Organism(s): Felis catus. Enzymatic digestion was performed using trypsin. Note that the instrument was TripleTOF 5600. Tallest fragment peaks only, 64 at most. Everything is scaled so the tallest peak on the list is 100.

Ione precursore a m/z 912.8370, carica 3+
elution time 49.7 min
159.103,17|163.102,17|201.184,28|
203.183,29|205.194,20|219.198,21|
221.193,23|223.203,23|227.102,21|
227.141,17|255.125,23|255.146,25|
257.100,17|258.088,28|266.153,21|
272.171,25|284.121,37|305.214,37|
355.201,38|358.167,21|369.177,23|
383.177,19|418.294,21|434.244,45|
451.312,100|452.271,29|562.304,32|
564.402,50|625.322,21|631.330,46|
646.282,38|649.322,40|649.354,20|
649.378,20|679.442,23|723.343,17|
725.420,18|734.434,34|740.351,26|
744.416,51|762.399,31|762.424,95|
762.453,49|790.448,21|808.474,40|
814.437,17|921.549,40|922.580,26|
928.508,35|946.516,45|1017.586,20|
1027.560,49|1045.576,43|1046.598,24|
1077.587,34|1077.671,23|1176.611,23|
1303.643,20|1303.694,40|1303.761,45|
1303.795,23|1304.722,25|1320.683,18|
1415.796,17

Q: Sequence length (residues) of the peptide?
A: The peptide is 20 residues long.

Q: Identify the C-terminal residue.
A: Lysine, written K.

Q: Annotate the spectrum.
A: y1 +K[iTRAQ8plex] (451.312); y2 +I (564.402); y3 +D (679.442); y4 +E (808.474); y5 +L (921.549); y9 (1303.761); b2 +[iTRAQ8plex]-EQ (562.304); b3 +S (649.354); b4 +L (762.424); b6 +PS (946.516); b7 +V (1045.576); b8 +M (1176.611); b10 +GS (1320.683); y4-H2O (790.448); y5-H2O^2 (452.271); b3-H2O (631.330); b4-H2O (744.416); b6-H2O (928.508); b7-H2O (1027.560); b10-NH3 (1303.643); a4 (734.434); a7 (1017.586); internal PE (227.102); internal PEGVLE (625.322); intact tag (305.214)

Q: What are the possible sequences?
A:
1) [iTRAQ8plex]-EQSLPSVMGSIPEGVLEDIK[iTRAQ8plex] (confidence 99%)

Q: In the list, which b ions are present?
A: b2, b3, b4, b6, b7, b8 and b10.

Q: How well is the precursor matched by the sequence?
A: Error +0.6 ppm vs. calculated m/z 912.8365.